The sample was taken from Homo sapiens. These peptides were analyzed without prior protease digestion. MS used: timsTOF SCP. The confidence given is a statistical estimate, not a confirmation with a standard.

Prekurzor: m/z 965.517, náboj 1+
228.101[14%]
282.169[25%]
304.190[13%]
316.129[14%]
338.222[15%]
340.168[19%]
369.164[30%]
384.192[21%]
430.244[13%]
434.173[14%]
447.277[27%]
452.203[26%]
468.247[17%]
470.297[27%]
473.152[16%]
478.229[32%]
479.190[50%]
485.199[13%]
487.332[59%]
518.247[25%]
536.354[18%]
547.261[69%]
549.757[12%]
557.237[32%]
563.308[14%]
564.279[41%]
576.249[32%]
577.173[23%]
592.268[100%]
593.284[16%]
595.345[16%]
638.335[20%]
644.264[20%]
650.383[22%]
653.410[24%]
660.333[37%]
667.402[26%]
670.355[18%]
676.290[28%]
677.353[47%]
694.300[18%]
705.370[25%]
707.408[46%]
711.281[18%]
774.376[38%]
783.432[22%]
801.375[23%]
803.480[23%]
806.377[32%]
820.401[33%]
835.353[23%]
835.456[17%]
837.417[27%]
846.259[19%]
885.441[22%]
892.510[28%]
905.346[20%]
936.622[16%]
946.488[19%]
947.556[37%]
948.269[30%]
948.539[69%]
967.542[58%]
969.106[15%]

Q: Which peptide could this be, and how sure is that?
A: GSNGYILNK [0.99]

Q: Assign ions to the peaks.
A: 316.129 b4, 470.297 y4-17, 479.190 b5, 487.332 y4, 564.279 a6, 592.268 b6, 650.383 y5, 705.370 b7, 707.408 y6, 801.375 b8-18

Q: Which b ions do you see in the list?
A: b4, b5, b6 and b7.

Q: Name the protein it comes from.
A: Histone-lysine N-methyltransferase EHMT1 (EHMT1, Q9H9B1), residues 121 to 129.

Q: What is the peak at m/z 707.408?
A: m/z 707.408 = y6; the last 6 residues (GYILNK), charge 1+.